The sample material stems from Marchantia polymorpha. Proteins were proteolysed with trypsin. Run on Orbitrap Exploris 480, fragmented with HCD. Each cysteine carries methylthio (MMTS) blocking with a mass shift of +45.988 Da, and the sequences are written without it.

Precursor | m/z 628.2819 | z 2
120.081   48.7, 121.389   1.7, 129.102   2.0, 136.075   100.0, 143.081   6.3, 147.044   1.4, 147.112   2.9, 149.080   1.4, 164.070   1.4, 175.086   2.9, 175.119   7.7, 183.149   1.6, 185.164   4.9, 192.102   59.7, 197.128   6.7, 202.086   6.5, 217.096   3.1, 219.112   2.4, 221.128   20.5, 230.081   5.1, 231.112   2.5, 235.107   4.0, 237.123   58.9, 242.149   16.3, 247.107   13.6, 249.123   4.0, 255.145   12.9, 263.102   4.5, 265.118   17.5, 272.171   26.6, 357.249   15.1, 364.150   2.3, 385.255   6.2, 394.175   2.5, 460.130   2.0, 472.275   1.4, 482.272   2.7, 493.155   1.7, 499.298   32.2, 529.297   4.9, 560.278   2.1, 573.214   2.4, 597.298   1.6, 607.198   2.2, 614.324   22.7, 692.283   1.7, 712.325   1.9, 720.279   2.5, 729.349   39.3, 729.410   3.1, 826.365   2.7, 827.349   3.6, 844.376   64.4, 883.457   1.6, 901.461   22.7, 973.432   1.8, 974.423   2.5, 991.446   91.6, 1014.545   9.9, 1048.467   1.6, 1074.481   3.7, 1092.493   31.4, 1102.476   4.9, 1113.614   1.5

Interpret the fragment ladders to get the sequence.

Precursor record: m/z 628.2819 | charge 2+ | neutral mass 1254.549 Da.

Here is the y series, read from the C-terminus and starting from water plus a proton (19.018):
y1 175.119: +156.101 = R
y2 272.171: +97.052 = P
y3 385.255: +113.084 = L/I
y4 499.298: +114.043 = N
y5 614.324: +115.026 = D
y6 729.349: +115.025 = D
y7 844.376: +115.027 = D
y8 991.446: +147.070 = F
y9 1092.493: +101.047 = T
Last y -> MH+ (whole peptide): 163.06 = Y

The sequence assigned to this spectrum is YTFDDDNLPR, and its computed mass is 1254.552 Da. The mass differences alone cannot distinguish L from I.

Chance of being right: 99%
Assigned peaks:
120.081  immonium F
136.075  immonium Y
175.119  y1
221.128  internal TF-CO
231.112  internal TF-H2O
235.107  internal FD-CO
237.123  a2
247.107  b2-H2O
249.123  internal TF
255.145  y2-NH3
263.102  internal FD
265.118  b2
272.171  y2
364.150  internal TFD
385.255  y3
394.175  b3-H2O
460.130  internal DDDN
482.272  y4-NH3
493.155  internal FDDD
499.298  y4
597.298  y5-NH3
614.324  y5
712.325  y6-NH3
729.349  y6
826.365  y7-H2O
827.349  y7-NH3
844.376  y7
973.432  y8-H2O
974.423  y8-NH3
991.446  y8
1074.481  y9-H2O
1092.493  y9
Looks chimeric with: AAVIGDTVGDPLK, 2+, precursor 628.35. Ions: b2 143.081, y1 147.112, b3 242.149, y3 357.249, y4 472.275, y5 529.297, y7 729.410, y9 901.461, y10 1014.545, y11 1113.614